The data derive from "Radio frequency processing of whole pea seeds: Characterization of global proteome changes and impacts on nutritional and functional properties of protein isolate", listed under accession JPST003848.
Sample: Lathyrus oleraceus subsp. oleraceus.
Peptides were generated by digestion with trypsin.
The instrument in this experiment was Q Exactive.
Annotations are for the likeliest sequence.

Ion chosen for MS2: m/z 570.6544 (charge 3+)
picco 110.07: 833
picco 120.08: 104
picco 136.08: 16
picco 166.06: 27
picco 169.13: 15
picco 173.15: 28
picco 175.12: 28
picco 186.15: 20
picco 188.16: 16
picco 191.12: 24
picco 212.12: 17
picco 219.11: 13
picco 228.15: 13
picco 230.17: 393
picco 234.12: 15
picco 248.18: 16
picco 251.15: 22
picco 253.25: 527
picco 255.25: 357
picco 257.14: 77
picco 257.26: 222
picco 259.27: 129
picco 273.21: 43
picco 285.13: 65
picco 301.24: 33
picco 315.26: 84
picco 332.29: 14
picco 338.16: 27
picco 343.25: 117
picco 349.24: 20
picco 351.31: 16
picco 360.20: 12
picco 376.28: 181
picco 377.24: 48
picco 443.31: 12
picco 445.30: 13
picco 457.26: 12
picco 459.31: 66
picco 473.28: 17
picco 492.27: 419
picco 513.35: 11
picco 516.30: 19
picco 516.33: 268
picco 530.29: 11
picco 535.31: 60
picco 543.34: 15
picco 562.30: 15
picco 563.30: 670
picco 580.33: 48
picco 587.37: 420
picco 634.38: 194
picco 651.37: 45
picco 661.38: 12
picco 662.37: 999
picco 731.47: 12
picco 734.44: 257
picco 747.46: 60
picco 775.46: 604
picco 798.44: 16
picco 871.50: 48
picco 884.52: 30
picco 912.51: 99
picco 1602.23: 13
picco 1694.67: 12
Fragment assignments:
376.28,y1
580.33,y3
651.37,y4
798.44,y5
377.24,b1
492.27,b2
563.30,b3
662.37,b4
775.46,b5
912.51,b6
530.29,b7^2
459.31,y2-CH4SO
516.33,y3-CH4SO
587.37,y4-CH4SO
734.44,y5-CH4SO
871.50,y6-CH4SO
349.24,a1
535.31,a3
634.38,a4
747.46,a5
884.52,a6
191.12,internal-FA-CO
219.11,internal-FA
251.15,internal-IH
257.14,internal-HF-CO
285.13,internal-HF
110.07,immonium H
120.08,immonium F
230.17,tag ion
Likeliest peptide: [TMT6plex]-FDAVIHFAGM[Oxidation]K[TMT6plex] [0.99]
Molecular formula: C74[13C]8H126N16[15N]2O19S | Monoisotopic mass: 1708.9376 Da | Share of listed intensity explained: 76% | Backbone bonds with an ion: 9 of 10 | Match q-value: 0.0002 | Neutral mass: 1708.941 Da | Stretches of unproven order: G9-M10